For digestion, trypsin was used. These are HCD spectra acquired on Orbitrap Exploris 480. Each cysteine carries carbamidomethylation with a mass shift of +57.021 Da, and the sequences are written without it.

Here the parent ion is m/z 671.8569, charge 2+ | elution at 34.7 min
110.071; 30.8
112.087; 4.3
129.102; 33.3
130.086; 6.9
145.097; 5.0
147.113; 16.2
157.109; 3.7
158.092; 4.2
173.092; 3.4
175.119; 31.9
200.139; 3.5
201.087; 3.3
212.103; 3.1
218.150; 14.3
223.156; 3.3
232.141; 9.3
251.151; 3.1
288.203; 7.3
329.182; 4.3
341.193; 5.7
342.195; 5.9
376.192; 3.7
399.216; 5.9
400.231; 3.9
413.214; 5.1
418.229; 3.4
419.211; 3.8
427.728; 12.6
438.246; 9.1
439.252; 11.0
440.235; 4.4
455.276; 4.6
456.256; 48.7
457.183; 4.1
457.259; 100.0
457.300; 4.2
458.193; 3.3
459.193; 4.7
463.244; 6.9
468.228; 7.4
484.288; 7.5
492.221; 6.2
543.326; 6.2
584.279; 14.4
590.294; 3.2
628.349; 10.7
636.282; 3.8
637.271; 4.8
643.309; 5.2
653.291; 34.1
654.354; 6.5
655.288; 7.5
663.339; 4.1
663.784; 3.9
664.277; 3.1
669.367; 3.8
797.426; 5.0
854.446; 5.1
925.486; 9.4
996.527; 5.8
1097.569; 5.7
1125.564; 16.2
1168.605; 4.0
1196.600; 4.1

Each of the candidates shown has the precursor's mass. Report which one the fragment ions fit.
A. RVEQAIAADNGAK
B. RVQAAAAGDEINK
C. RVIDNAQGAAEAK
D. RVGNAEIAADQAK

C, that is, RVIDNAQGAAEAK. In terms of matched b and y ions, the counts are 4 for A, 3 for B, 14 for C and 4 for D.

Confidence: 0.99
Annotation: imm R-NH3 (112.087), y1-H2O+ (129.102), y1-NH3+ (130.086), y1+ (147.113), y2-H2O+ (200.139), y2+ (218.150), y3-H2O+ (329.182), b7++ (399.216), y4+ (418.229), b8-NH3++ (419.211), b8++ (427.728), b9++ (463.244), b4+ (484.288), b12-NH3++ (590.294), p-NH3++ (663.339), b6+ (669.367), b7+ (797.426), b8+ (854.446), b9+ (925.486), b10+ (996.527), a11+ (1097.569), b11+ (1125.564), y12-H2O+ (1168.605), b12+ (1196.600)